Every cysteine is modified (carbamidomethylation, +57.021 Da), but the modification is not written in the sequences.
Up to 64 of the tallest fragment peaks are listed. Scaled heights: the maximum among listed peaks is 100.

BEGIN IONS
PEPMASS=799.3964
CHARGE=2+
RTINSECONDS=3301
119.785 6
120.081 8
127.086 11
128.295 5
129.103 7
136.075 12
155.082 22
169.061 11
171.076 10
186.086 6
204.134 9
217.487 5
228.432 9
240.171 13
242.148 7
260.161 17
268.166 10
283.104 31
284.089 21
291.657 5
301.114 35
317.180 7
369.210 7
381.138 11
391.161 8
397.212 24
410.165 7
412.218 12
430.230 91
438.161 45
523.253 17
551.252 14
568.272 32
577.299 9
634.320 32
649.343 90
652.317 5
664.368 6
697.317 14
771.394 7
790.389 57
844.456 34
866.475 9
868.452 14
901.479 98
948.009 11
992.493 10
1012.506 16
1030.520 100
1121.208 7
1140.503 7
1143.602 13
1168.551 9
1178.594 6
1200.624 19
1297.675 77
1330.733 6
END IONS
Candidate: QGDPGIEGPIGFP(+15.99)GP(+15.99)K
Estimated confidence: 75%
Next best: other, probability 25%
Observed mass: 1596.778 Da
Peak labels: imm. F at 120.081, int. PG-CO at 127.086, y1-H2O at 129.103, int. PG at 155.082, b2-NH3 at 169.061, int. P(+15.99)G at 171.076, b2 at 186.086, y2-H2O at 242.148, y2 at 260.161, int. PGI at 268.166, b3-H2O at 283.104, b3-NH3 at 284.089, b3 at 301.114, y3 at 317.180, b4-NH3 at 381.138, y4-H2O at 412.218, y4 at 430.230, b5-NH3 at 438.161, b6-NH3 at 551.252, b6 at 568.272, y5 at 577.299, y6 at 634.320, y13 2+ at 649.343, b7 at 697.317, prec-H2O 2+ at 790.389, y8 at 844.456, y9 at 901.479, y10-H2O at 1012.506, y10 at 1030.520, y11 at 1143.602, b12 at 1168.551, y12 at 1200.624, y13 at 1297.675

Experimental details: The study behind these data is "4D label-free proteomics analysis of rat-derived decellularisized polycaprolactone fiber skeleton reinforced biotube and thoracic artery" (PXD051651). The sample material stems from Rattus norvegicus. The sample: material: decellularized polycaprolactone fiber reinforced biotube. The proteins were cleaved with trypsin. Acquisition details: instrument Orbitrap Fusion, fragmentation HCD.